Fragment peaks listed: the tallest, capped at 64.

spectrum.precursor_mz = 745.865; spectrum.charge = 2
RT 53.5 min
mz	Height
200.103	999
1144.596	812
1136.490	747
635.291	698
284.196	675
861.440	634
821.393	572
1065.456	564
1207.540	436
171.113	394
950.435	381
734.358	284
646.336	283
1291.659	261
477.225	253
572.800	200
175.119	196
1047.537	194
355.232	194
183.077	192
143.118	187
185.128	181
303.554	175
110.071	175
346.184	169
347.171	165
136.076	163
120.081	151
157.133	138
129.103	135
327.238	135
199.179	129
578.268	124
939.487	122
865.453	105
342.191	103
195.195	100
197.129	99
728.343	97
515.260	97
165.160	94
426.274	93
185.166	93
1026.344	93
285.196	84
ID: GILAADESVGTMGNR
Confidence in the match: near certain
Lower-ranked matches: none in contention
Calculated mass: 1489.7195 Da
Bond coverage: 12 of 14
Source protein: Fructose-bisphosphate aldolase B (ALDOB, Q3T0S5)
Taxon: Bos taurus
Observed mass: 1489.715 Da
Residues whose order the peaks leave open: G1-I2, G13-N14
Fragment assignments: y11 1136.490 | y6 635.291 | b3 284.196 | y8 821.393 | y10 1065.456 | y12 1207.540 | b2 171.113 | y9 950.435 | y7 734.358 | y4 477.225 | y1 175.119 | b4 355.232 | a2 143.118 | int. LA 185.128 | y3 346.184 | int. LA-CO 157.133 | a4 327.238 | y5 578.268 | b5 426.274

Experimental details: Taxon: Bos taurus. Experimental condition: strain: German Holstein; material: kidney cortex and medulla; medium: total mixed ration, 15% crude protein. The proteins had been digested by trypsin. Which instrument? Q Exactive HF.